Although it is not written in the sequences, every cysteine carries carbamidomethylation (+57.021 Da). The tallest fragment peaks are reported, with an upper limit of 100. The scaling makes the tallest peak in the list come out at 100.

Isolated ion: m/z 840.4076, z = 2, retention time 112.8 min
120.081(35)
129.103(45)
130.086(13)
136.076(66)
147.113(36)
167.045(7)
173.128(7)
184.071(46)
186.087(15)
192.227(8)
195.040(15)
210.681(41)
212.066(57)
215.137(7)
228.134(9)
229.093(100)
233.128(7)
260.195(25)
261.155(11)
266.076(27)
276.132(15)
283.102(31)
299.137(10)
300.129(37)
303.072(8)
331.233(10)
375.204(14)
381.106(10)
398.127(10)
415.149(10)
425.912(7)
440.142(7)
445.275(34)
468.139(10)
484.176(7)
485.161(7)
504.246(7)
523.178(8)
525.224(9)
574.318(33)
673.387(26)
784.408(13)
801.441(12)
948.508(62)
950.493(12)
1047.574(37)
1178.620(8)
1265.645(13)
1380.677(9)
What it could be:
* NNADSMVFQVENALK (confidence 99%)
PTMs: none
Molecular formula: C71H114N20O25S
Error: +1.3 ppm
Bonds covered: 13 of 14
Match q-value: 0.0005
Precursor neutral mass: 1678.801 Da
Fragment matches:
120.081 → immonium F
129.103 → y1-H2O
130.086 → y1-NH3
147.113 → y1
186.087 → NA internal
212.066 → b2-NH3
228.134 → QV internal
229.093 → b2
260.195 → y2
276.132 → FQ internal
283.102 → b3-NH3
300.129 → b3
331.233 → y3
375.204 → VFQ internal
398.127 → b4-NH3
415.149 → b4
445.275 → y4
484.176 → b5-H2O
485.161 → b5-NH3
504.246 → FQVE internal
574.318 → y5
673.387 → y6
784.408 → y7-NH3
801.441 → y7
948.508 → y8
1047.574 → y9
1178.620 → y10
1265.645 → y11
1380.677 → y12

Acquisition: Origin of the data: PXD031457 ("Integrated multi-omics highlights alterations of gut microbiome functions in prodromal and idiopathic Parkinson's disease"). The sample: organism: human gut metagenome; material: feces; clinical group: idiopathic REM sleep behaviour disorder. Cleaved with trypsin. The spectra were recorded on Q Exactive HF.